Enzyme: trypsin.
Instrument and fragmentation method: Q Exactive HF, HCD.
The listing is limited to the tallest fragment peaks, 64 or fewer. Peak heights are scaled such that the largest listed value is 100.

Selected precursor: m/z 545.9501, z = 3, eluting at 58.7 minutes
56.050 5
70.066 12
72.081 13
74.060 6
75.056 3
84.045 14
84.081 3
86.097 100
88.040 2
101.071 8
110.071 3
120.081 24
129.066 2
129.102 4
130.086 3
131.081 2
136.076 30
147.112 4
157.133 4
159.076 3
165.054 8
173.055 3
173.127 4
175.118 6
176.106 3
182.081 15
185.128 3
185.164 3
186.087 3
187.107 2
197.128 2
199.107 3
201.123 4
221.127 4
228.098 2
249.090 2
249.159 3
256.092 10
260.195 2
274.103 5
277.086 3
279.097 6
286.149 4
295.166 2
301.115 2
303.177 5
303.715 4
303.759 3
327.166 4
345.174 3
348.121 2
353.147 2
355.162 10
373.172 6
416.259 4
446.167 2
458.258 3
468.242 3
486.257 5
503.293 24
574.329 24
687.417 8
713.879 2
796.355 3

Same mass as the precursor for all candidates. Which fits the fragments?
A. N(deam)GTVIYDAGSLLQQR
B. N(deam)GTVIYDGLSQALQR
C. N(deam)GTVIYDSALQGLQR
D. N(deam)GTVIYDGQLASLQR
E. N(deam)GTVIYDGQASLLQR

Which one? D, N(deam)GTVIYDGQLASLQR.

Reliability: almost certain
Fragment ions: 86.097 immonium L/I | 136.076 immonium Y | 503.293 y4 | 574.329 y5 | 84.045 immonium Q-NH3 | 72.081 immonium V | 355.162 b4-H2O | 256.092 b3-H2O | 687.417 y6 | 101.071 immonium Q | 175.118 y1 | 74.060 immonium T | 373.172 b4 | 279.097 int YD | 303.177 y2 | 274.103 b3 | 486.257 b5 | 416.259 y3 | 157.133 int LA-CO | 201.123 int TV | 286.149 y2-NH3 | 173.127 int TV-CO | 186.087 int GQ | 458.258 a5 | 173.055 b2 | 468.242 b5-H2O | 185.128 int LA | 345.174 a4 | 159.076 int GT | 131.081 int GT-CO | 88.040 a1 | 301.115 int DGQ